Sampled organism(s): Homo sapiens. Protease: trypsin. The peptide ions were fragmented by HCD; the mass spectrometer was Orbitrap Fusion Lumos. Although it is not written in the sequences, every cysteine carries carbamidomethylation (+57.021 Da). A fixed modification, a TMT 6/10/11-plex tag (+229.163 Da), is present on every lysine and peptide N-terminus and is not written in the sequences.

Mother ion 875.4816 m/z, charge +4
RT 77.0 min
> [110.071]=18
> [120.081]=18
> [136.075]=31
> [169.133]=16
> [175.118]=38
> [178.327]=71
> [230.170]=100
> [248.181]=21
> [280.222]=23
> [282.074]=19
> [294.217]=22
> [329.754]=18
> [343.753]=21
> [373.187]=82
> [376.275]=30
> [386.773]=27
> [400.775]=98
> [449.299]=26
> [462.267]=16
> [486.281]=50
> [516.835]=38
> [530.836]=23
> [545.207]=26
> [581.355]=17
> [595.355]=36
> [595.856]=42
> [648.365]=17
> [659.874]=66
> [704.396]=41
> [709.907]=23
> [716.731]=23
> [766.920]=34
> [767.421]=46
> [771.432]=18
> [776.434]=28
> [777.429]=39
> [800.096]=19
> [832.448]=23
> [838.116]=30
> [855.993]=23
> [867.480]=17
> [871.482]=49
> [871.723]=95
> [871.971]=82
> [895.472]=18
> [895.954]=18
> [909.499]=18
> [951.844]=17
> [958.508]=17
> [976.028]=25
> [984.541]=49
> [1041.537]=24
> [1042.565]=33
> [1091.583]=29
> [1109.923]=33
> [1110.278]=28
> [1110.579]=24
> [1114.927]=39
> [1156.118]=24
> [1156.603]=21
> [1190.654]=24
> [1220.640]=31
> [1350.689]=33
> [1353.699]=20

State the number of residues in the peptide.
It contains 24 residues.

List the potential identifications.
KVNPYEEVDQEKYSNLVQSVLSSR - 0.99

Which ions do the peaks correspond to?
175.118 = y1; 462.267 = y4; 648.365 = y6; 776.434 = y7; 294.217 = b1++; 343.753 = b2++; 400.775 = b3++; 449.299 = b4++; 530.836 = b5++; 595.355 = b6++; 659.874 = b7++; 766.920 = b9++; 895.472 = b11++; 486.281 = y9-NH3++; 136.075 = immonium Y; 230.170 = cleaved tag; 595.856 = b6++ isotope; 767.421 = b9++ isotope

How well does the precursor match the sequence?
From the calculated m/z, 875.4816, an error of 0.0 ppm follows.

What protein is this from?
Mitochondrial genome maintenance exonuclease 1 (MGME1, Q9BQP7), residues 40 to 63.